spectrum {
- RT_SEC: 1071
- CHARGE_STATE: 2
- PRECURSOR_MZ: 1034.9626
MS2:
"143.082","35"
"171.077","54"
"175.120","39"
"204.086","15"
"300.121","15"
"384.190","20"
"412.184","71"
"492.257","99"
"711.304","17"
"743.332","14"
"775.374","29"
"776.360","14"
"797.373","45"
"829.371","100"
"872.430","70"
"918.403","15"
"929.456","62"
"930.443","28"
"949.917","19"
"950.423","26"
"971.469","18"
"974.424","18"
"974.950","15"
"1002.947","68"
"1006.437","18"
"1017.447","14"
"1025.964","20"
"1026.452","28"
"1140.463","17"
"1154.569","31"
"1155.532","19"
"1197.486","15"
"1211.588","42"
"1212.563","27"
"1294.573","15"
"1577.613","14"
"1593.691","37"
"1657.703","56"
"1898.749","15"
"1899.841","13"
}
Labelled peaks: 175.12 y(1), 492.26 y(4), 775.37 y(7), 872.43 y(8), 929.46 y(9), 1154.57 y(11), 1211.59 y(12), 829.37 y(16)++, 949.92 y(19)++, 1006.44 y(20)++, 171.08 b(2), 412.18 b(5), 711.30 b(8), 1140.46 b(12), 1197.49 b(13), 797.37 y(16)-CH4SO++, 143.08 a(2), 384.19 a(5), 1025.96 p-H2O++, 1026.45 p-NH3++, 300.12 internal P[Oxidation]GE, 950.42 y(19)++ 13C
Top hit: GP[Oxidation]P[Oxidation]GAP[Oxidation]GEM[Oxidation]GPQGPPGEP[Oxidation]GFR (75%)
Observed mass: 2067.911 Da

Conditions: The sample was taken from Homo sapiens. Experimental condition: material: kidney biopsy, formalin-fixed paraffin-embedded; clinical group: focal segmental glomerulosclerosis (children). Protein digestion was performed with trypsin. Which instrument and fragmentation? Q Exactive HF and HCD.